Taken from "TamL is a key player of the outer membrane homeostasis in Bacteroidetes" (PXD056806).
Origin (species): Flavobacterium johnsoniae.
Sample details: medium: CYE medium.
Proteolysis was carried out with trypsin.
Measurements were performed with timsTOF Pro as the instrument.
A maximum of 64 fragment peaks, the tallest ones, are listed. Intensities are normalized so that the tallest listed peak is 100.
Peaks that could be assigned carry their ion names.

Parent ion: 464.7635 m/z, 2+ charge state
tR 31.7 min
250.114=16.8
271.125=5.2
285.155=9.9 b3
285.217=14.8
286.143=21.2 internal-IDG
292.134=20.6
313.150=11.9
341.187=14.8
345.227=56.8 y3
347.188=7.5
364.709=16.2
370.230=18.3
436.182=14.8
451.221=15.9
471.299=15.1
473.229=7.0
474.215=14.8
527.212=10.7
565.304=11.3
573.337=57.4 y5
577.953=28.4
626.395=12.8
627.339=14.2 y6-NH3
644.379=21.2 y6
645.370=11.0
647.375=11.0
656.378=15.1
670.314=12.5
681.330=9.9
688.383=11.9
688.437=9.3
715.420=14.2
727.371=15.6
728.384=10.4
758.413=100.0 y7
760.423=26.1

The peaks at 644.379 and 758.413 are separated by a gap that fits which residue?
For a gap of 114.034, the match is asparagine (N), with residue mass 114.043.

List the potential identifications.
  AVNAIDGIR	98%

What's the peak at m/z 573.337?
m/z 573.337, ion y5, the last 5 residues (IDGIR), charge 1+.

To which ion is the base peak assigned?
m/z 758.413 is labelled y7, which refers to the last 7 residues (NAIDGIR), charge 1+.

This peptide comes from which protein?
Hydrophobic/amphiphilic exporter-1, HAE1 family/multidrug efflux pump (SAMN05444388_11042, A0A1M5SLD0), residues 70 to 78; the same sequence is also encoded elsewhere (other genes: 1).

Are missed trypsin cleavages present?
Missed sites: 0.